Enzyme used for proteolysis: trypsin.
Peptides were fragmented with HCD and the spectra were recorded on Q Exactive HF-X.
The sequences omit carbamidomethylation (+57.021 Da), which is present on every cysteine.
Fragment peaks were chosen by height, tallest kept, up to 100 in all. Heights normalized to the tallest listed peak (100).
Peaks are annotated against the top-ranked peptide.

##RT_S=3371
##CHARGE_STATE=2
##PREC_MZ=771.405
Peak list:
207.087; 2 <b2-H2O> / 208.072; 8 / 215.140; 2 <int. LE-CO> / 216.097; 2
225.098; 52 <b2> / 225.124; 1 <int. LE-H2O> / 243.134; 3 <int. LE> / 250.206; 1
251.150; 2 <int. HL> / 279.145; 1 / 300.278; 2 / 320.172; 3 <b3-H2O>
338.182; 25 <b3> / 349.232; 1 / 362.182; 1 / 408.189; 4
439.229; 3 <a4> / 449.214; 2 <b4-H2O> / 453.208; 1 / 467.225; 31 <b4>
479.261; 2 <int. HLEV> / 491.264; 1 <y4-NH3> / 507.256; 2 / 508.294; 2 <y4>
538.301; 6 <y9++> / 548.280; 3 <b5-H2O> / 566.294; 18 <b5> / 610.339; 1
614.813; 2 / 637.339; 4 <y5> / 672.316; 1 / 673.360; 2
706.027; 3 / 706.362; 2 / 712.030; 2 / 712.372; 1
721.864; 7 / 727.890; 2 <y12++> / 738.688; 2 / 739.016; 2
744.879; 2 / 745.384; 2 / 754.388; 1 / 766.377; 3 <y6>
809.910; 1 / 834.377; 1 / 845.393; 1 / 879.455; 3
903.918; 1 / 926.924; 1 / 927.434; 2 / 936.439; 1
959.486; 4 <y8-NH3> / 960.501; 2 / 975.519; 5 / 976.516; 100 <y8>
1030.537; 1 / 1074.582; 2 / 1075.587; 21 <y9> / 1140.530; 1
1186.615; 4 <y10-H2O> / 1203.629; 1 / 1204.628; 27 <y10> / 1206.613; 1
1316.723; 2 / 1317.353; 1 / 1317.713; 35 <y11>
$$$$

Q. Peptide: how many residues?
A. Its length is 13 residues.

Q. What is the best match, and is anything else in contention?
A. SHLEVPLEENVNR[+6.0201] (99%)

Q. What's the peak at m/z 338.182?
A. m/z 338.182 is labelled b3, which refers to the first 3 residues (SHL), charge 1+.

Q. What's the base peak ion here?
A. The peak at m/z 976.516 comes from y8, that is, the last 8 residues (PLEENVNR), charge 1+.